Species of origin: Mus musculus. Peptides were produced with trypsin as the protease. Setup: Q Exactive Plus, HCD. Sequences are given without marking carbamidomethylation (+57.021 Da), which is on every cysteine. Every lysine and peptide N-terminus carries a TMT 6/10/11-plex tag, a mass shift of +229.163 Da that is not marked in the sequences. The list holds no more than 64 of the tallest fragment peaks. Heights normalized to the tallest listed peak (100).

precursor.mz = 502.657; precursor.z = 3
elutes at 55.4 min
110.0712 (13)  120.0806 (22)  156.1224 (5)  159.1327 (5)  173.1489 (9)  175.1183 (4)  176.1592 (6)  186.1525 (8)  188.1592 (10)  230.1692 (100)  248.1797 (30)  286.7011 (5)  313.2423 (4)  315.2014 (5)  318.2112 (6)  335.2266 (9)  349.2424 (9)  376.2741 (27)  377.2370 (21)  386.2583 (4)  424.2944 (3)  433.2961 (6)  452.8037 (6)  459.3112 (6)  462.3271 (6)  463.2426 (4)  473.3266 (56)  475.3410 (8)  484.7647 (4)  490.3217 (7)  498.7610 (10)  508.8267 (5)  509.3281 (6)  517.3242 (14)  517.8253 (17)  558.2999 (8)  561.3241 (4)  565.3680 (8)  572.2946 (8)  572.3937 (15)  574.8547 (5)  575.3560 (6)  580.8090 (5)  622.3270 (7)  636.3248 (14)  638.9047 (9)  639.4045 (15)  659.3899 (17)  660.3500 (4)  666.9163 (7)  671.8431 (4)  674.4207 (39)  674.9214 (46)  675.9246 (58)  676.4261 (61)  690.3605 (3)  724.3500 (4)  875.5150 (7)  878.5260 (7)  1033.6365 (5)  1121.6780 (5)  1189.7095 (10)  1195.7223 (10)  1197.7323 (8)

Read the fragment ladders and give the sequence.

Precursor at m/z 502.657 and 3+, hence neutral mass 1504.949 Da.

y ladder from the C-terminus, baseline water + proton = 19.018:
y1 376.2741: +357.2563 = K(+229.16)
y2 473.3266: +97.0525 = P
y 659.3899: +186.0633 = a mass that would fit W, or A + D, or E + G
Between the last y ion and the whole peptide (MH+): 846.57 = a gap, left open

b ions: N-terminus first, starting mass one proton (1.007):
b1 377.2370: +376.2297 = F with the terminal +229.16
b2 490.3217: +113.0847 = L/I
b 1033.6365: +543.3148 = a gap, left open
Whole peptide (MH+, less water) minus the last b ion: 454.31 = a mass that would fit K(+229.16) + P

Across the two ladders, b 490.3217 to the complement of y 659.3899: 357.25 = K(+229.16)

The steps fix FLK[gap 186.0633]PK, where a mass stands for residues that they leave open. Each L may be isoleucine.

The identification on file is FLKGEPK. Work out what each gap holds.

GE accounts for the 186.0633 gap (calc. 186.064).
Its calculated mass is 1504.959 Da, and the precursor gives 1504.949.

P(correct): 0.99
Labelled peaks:
376.2741 y1
473.3266 y2
659.3899 y4
508.8267 y5^2
565.3680 y6^2
377.2370 b1
490.3217 b2
424.2944 b3^2
452.8037 b4^2
1033.6365 b5
517.3242 b5^2
349.2424 a1
462.3271 a2
120.0806 imm(F)
230.1692 intact tag
509.3281 y5^2 isotope
517.8253 b5^2 isotope